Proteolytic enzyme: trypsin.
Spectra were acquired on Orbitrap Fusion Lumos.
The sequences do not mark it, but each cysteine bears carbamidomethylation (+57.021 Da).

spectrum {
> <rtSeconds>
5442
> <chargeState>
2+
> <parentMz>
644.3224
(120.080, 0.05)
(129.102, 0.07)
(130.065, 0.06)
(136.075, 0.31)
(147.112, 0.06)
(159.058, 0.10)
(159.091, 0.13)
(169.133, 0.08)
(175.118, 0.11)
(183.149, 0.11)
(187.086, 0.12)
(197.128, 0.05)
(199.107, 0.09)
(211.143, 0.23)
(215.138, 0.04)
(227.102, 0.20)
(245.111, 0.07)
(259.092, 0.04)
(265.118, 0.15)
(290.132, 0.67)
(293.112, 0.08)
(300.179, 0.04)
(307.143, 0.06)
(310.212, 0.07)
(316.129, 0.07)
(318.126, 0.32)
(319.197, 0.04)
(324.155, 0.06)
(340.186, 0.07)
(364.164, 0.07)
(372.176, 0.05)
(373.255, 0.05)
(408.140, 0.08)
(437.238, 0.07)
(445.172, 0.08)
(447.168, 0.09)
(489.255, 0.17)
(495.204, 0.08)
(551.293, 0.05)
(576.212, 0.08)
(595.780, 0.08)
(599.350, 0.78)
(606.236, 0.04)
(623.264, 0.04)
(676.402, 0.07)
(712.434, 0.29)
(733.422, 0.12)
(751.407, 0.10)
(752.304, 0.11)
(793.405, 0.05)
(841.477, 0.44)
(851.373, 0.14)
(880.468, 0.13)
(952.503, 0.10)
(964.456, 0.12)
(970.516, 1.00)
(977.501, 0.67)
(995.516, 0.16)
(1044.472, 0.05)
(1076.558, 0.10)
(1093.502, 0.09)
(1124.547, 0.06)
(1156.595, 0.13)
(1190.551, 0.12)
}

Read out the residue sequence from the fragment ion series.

For precursor m/z 644.3224 and charge 2+: neutral mass 1286.630 Da.

y ladder as read from the C-terminus, with water plus a proton (19.018) as the base:
y1 175.118: +156.100 = R
y3 373.255: +198.137 = tentatively V + V
y5 599.350: +226.095 = a gap (could be E + P, in either order)
y6 712.434: +113.084 = L/I
y7 841.477: +129.043 = E
y8 970.516: +129.039 = E
y9 1156.595: +186.079 = W
How far from the last y ion to MH+? 131.04 = M

Start at 1.007 (a proton) and follow the b series from the N-terminus:
b2 318.126: +317.119 = a gap (could be M + W, in either order)
b3 447.168: +129.042 = E
b4 576.212: +129.044 = E

The steps fix MWEEL<226.095><198.137>R, where a mass stands for residues that they leave open. Leu and Ile weigh the same, so both are written L.

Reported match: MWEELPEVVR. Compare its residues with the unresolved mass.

- PE: calculated 226.095, observed 226.095
- VV: calculated 198.137, observed 198.137
The whole peptide comes to 1286.633 Da, against 1286.630 measured.

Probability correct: 0.99
Explained peaks: y8 (970.516); y5 (599.350); a2 (290.132); y7 (841.477); b2 (318.126); y6 (712.434); internal LP (211.143); internal PE (227.102); immonium W (159.091); y9 (1156.595); y1 (175.118); internal LP-CO (183.149); y8-H2O (952.503); b3 (447.168); internal PE-CO (199.107); b4 (576.212); internal WEE (445.172); internal ELP (340.186); internal WE (316.129); y3 (373.255); internal EEL (372.176); internal EE (259.092); y5^2+ (300.179)
Probably mixed in: YEDFGPLFTAK/2 at m/z 644.31, with y1 (147.112); b2 (293.112); y3 (319.197); b3 (408.140); y6 (676.402); y7 (733.422); y9 (995.516)